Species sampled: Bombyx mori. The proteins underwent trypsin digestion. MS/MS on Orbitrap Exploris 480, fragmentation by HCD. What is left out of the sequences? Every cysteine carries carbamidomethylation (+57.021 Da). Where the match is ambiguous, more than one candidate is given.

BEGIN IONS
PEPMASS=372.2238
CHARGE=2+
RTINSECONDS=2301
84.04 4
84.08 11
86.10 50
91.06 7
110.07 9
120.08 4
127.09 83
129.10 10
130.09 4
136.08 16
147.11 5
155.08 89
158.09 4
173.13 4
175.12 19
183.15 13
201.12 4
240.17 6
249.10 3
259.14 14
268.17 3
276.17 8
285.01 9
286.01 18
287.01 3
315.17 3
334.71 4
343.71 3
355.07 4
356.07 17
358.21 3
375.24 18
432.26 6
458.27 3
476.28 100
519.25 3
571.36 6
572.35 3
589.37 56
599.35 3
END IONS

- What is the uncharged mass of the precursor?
  742.433 Da, obtained as 2 × (m/z − 1.00728).

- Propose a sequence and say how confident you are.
  GPITVTR, 99%

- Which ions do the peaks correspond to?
  y4 476.28, b2 155.08, a2 127.09, y5 589.37, imm. L/I 86.10, y1 175.12, y3 375.24, y2-NH3 259.14, y2 276.17, a3 240.17, y5-H2O 571.36, internal TV 201.12, y1-NH3 158.09, y6-H2O 2+ 334.71, internal TV-CO 173.13, b3 268.17, y4-H2O 458.27, y3-NH3 358.21, y6 2+ 343.71

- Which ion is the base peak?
  The identity of the m/z 476.28 peak is y4: the last 4 residues (TVTR), charge 1+.

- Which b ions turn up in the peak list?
  b2 and b3.

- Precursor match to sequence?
  Compared with the calculated m/z (372.2241), the error amounts to -0.9 ppm.

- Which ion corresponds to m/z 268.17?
  The identity of the m/z 268.17 peak is b3: the first 3 residues (GPI), charge 1+.